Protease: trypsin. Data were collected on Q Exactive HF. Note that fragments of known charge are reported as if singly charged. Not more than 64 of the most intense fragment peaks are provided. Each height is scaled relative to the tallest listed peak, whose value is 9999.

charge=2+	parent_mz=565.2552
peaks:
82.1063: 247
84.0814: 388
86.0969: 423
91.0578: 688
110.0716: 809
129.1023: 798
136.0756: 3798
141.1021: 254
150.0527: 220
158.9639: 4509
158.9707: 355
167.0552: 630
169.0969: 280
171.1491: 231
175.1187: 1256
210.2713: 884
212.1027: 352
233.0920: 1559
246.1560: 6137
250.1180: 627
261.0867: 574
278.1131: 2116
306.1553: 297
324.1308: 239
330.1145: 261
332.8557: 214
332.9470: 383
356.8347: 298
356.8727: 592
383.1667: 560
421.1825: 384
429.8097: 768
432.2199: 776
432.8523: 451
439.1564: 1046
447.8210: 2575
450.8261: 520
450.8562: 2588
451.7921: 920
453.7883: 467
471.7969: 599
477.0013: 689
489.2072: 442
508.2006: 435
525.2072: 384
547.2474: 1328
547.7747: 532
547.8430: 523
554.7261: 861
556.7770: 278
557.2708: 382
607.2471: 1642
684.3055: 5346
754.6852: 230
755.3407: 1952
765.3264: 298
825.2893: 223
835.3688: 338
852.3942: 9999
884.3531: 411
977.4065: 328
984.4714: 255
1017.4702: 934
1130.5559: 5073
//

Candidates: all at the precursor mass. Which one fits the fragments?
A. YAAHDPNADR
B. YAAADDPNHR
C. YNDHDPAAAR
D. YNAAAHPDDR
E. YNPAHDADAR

Which one? E, YNPAHDADAR. Matched b and y ions: 1 for A, 2 for B, 5 for C, 3 for D and 9 for E.

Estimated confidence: near certain, 99%
Fragment annotation: 175.12: y1 | 246.16: y2 | 432.22: y4 | 547.25: y5 | 684.31: y6 | 755.34: y7 | 852.39: y8 | 278.11: b2 | 884.35: b8 | 835.37: y8-17 | 261.09: b2-17 | 250.12: a2 | 141.10: int PA-28 | 169.10: int PA | 212.10: int NP | 306.16: int PAH | 324.13: int AHD | 421.18: int PAHD | 439.16: int HDAD | 607.25: int PAHDAD | 110.07: immonium H | 136.08: immonium Y